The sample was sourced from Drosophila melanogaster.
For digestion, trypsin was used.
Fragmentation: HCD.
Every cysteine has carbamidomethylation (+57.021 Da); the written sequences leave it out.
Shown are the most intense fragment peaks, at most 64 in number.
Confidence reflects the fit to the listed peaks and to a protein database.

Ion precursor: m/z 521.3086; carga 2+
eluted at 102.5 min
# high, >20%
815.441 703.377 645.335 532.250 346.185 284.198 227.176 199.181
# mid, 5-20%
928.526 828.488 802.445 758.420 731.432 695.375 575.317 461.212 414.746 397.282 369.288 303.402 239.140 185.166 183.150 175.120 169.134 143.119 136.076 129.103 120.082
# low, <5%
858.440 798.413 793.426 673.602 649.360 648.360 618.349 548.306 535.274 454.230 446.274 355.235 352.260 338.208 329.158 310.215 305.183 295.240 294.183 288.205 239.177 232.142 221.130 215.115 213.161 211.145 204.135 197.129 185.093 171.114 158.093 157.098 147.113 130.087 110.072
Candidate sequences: {"LLGLLADNGR": "99%"}
PTMs: none | Theoretical neutral mass: 1040.5978 Da | Precursor error: +4.6 ppm | Matched intensity: 65% | Backbone bonds with an ion: 9 of 9 | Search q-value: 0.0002 | Neutral mass: 1040.603 Da | Specificity: one end was not made by the enzyme
Ions assigned: 815.441 y8, 199.181 a2, 645.335 y6, 284.198 b3, 532.250 y5, 346.185 y3, 227.176 b2, 369.288 a4, 928.526 y9, 461.212 y4, 758.420 y7, 143.119 int(LG-CO), 175.120 y1, 397.282 b4, 171.114 int(LG), 232.142 y2, 329.158 y3-NH3, 158.093 y1-NH3, 355.235 int(GLLA), 798.413 y8-NH3, 215.115 y2-NH3